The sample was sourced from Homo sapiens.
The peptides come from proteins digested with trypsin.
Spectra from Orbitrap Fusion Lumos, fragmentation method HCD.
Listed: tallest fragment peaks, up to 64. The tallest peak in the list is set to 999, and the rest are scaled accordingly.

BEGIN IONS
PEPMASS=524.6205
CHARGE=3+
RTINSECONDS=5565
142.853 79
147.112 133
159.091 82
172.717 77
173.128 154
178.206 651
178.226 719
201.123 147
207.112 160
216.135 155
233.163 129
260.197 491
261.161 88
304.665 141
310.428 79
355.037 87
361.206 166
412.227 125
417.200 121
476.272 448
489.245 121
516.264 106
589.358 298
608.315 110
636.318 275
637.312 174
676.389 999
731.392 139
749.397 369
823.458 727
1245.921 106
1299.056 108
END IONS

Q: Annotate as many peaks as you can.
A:
- y6, 676.389
- y7, 823.458
- y2, 260.197
- y4, 476.272
- b6, 749.397
- y5, 589.358
- b5, 636.318
- b2, 216.135
- int(SL-CO), 173.128
- int(SL), 201.123
- b6-H2O, 731.392
- y1, 147.112
- int(FL-CO), 233.163
- y7++, 412.227
- b4, 489.245
- int(SLTD), 417.200
- int(FL), 261.161
- Imm-W, 159.091

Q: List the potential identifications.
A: SKWSFLFSLTDLK
Confidence: secure
Next best: none in contention

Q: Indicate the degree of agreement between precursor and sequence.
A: Calculated m/z: 524.6205; error: +0.1 ppm.

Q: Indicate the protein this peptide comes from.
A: TBC1 domain family member 15 (TBC1D15, Q8TC07), residues 124 to 136.